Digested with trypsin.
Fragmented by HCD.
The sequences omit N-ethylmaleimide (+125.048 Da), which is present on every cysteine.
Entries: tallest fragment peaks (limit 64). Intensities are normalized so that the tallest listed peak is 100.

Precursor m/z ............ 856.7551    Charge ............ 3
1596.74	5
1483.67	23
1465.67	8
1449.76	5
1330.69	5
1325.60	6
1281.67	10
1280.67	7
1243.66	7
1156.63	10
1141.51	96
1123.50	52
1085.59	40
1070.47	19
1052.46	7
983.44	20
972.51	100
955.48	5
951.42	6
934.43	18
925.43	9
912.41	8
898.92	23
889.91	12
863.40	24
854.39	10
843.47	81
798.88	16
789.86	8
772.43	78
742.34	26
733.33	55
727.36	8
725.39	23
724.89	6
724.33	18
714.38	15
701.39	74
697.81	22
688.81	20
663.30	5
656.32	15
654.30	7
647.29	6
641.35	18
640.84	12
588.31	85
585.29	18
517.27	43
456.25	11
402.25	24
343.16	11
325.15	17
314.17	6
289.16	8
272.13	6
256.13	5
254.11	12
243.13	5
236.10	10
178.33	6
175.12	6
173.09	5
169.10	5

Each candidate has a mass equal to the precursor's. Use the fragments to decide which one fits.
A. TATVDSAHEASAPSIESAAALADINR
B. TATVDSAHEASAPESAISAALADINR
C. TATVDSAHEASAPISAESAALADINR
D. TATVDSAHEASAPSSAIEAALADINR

The peptide is TATVDSAHEASAPSSAIEAALADINR (D). Matching b and y ions: 21 for A, 18 for B, 18 for C and 28 for D.

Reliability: very high, 99%
Annotation: y1 +R = 175.12 | y2 +N = 289.16 | y3 +I = 402.25 | y4 +D = 517.27 | y5 +A = 588.31 | y6 +L = 701.39 | y7 +A = 772.43 | y8 +A = 843.47 | y9 +E = 972.51 | y10 +I = 1085.59 | y11 +A = 1156.63 | y12 +S = 1243.66 | y13 +S = 1330.69 | y14++ +P = 714.38 | b2 +TA = 173.09 | b9 = 912.41 | b10 +A = 983.44 | b11 +S = 1070.47 | b12 +A = 1141.51 | b14 +PS = 1325.60 | b14++ = 663.30 | b16 +SA = 1483.67 | b16++ = 742.34 | b17 +I = 1596.74 | b17++ = 798.88 | b18++ +E = 863.40 | b19++ +A = 898.92 | b20++ +A = 934.43 | y9-NH3 = 955.48 | b3-H2O = 256.13 | b11-H2O = 1052.46 | b12-H2O = 1123.50 | b14-H2O++ = 654.30 | b15-H2O++ = 697.81 | b16-H2O = 1465.67 | b16-H2O++ = 733.33 | b18-H2O++ = 854.39 | b19-H2O++ = 889.91 | b20-H2O++ = 925.43 | internal AP = 169.10 | internal IE = 243.13 | internal PSS-H2O = 254.11 | internal PSS = 272.13 | internal AIE = 314.17 | internal DIN = 343.16 | internal PSSAI = 456.25 | internal PSSAIE = 585.29